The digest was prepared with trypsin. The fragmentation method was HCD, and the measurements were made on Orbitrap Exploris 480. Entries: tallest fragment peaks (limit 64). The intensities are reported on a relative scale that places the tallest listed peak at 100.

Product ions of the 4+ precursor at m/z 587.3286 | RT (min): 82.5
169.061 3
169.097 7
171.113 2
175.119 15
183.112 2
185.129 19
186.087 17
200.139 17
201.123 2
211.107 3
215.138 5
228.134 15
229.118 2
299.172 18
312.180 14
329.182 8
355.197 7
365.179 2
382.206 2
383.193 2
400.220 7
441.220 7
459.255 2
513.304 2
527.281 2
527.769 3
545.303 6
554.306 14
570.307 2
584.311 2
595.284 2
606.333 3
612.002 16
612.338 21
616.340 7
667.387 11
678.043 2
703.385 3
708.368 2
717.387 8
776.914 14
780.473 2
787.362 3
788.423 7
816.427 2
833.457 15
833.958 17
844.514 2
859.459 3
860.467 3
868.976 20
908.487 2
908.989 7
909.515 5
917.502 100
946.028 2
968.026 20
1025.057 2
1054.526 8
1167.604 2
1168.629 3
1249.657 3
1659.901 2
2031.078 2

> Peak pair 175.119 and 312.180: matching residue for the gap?
Taking the difference yields 137.061, in agreement with histidine (H), residue mass 137.059.

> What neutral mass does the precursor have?
Mass (neutral) 2345.285 Da, computed as (m/z − 1.00728) × 4.

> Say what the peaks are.
175.119 [y1 +R], 312.180 [y2 +H], 441.220 [y3 +E], 554.306 [y4 +L], 667.387 [y5 +L], 780.473 [y6 +L], 909.515 [y7 +E], 1249.657 [y10 +PNE], 703.385 [y11++ +R], 776.914 [y12++ +F], 833.457 [y13++ +L], 868.976 [y14++ +A], 917.502 [y15++ +P], 612.002 [y15+++], 968.026 [y16++ +T], 185.129 [b2 +IA], 299.172 [b3 +N], 513.304 [b5 +LT], 860.467 [y14-NH3++], 908.989 [y15-NH3++], 169.097 [internal PA], 186.087 [internal AN], 200.139 [internal NL-CO], 215.138 [internal LT], 228.134 [internal NL], 329.182 [internal NLT], 400.220 [internal ANLT], 612.338 [y15+++ isotope], 833.958 [y13++ isotope]

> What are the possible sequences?
1. IANLTPALFRPNEELLLEHR | confident